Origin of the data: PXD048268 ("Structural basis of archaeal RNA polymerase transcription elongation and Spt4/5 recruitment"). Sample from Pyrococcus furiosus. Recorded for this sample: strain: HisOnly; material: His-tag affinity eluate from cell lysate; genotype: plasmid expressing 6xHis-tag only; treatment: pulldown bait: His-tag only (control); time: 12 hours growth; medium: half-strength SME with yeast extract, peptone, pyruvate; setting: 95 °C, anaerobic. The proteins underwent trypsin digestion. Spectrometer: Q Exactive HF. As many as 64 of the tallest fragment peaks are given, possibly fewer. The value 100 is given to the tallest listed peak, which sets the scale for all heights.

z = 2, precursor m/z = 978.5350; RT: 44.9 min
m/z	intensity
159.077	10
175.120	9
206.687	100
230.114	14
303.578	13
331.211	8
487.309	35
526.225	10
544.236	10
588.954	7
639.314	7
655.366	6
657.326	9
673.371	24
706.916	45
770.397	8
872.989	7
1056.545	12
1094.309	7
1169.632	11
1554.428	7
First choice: SAAAGADLLIIATDADRVGR (0.90)
Modified residues: none; Formula: C82H142N26O29; Calculated mass: 1955.0436 Da; Backbone bonds with an ion: 9 of 19; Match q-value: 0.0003; From protein: Toprim domain-containing protein (PF1867, Q8TZW0); Protein positions: 50-69; Precursor neutral mass: 1955.055 Da
Peak labels: y13(2+) 706.916, y4 487.309, y6 673.371, b3 230.114, y10-NH3 1056.545, y11-NH3 1169.632, b7 544.236, b7-H2O 526.225, b2 159.077, y1 175.120, b8 657.326, b9 770.397, y3 331.211, b8-H2O 639.314, y6-H2O 655.366